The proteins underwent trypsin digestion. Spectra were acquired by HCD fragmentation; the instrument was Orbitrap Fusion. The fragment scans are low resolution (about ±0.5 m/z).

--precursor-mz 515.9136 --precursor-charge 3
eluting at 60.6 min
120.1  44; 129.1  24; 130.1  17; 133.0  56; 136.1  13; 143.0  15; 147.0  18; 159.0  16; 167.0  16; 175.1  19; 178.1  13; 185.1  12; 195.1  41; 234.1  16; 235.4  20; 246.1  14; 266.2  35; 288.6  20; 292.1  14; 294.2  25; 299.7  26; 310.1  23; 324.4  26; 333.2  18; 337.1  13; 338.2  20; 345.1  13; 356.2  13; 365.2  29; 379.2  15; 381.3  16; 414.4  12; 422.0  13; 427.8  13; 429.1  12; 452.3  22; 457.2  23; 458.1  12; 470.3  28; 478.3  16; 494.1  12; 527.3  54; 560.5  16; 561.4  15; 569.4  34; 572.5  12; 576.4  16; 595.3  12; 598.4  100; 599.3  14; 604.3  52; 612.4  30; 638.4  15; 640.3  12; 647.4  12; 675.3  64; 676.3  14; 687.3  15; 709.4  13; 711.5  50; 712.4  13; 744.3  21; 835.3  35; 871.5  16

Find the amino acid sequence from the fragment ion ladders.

For the precursor at m/z 515.9136 in charge state 3+, the neutral mass is 1544.719 Da.

Start at 19.018 (water plus a proton) and follow the y series from the C-terminus:
y1 147.0: +128.0 = K/Q
y2 234.1: +87.1 = S
y3 333.2: +99.1 = V
y4 470.3: +137.1 = H
y5 527.3: +57.0 = G
y6 598.4: +71.1 = A
y7 711.5: +113.1 = L/I
y8 871.5: +160.0 = C(+57.02)
Last y ion to whole peptide (MH+): 674.2 = an unassigned stretch

b series, N-terminal residue first, counted from a proton (1.007):
b2 195.1: +194.1 = perhaps G + H, or P + P (order unknown)
b3 310.1: +115.0 = D
b4 457.2: +147.1 = F
b5 604.3: +147.1 = F
b6 675.3: +71.0 = A
b7 835.3: +160.0 = C(+57.02)

What the steps support is [194.1 Da]DFFAC[Carbamidomethyl]LAGHVS(K/Q); they leave the rest open. Each L may be isoleucine.

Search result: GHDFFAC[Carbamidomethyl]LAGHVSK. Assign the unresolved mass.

194.1: GH, 194.080 by calculation
Total: 1544.719 Da calculated, 1544.719 Da from the precursor.

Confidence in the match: 0.99
Interpreted peaks:
598.4 y6
675.3 b6
527.3 y5
604.3 b5
711.5 y7
120.1 imm(F)
195.1 b2
835.3 b7
470.3 y4
129.1 y1-18
457.2 b4
310.1 b3
452.3 y4-18
338.2 b6(2+)
333.2 y3
147.0 y1
234.1 y2
871.5 y8
167.0 a2 or y3(2+)
292.1 b3-18
599.3 y6 isotope
712.4 y7 isotope
356.2 y7(2+)